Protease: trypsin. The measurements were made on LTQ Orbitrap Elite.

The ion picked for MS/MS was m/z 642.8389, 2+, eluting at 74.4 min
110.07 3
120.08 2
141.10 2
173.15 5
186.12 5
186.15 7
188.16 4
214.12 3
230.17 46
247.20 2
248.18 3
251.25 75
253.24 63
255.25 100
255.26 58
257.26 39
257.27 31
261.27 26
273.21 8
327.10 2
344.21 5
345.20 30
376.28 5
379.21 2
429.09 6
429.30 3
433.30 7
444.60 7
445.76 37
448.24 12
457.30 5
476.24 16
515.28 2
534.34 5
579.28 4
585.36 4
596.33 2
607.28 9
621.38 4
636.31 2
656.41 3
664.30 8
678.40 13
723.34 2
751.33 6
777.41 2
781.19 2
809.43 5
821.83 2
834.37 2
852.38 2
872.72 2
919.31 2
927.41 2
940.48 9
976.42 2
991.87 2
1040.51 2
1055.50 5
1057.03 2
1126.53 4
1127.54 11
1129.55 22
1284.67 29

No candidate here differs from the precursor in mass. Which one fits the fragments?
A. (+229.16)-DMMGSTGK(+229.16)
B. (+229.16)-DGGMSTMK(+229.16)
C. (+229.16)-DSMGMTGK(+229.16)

A; (+229.16)-DMMGSTGK(+229.16). The counts of b and y ions that match are 13 for A, 3 for B and 7 for C.

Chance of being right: 0.99
Peaks accounted for: 230.17 whole tag, 345.20 b1, 376.28 y1, 433.30 y2, 448.24 a2, 476.24 b2, 534.34 y3, 579.28 a3, 607.28 b3, 621.38 y4, 636.31 a4, 664.30 b4, 678.40 y5, 723.34 a5, 751.33 b5, 809.43 y6, 834.37 b6-18, 852.38 b6, 940.48 y7, 1284.67 precursor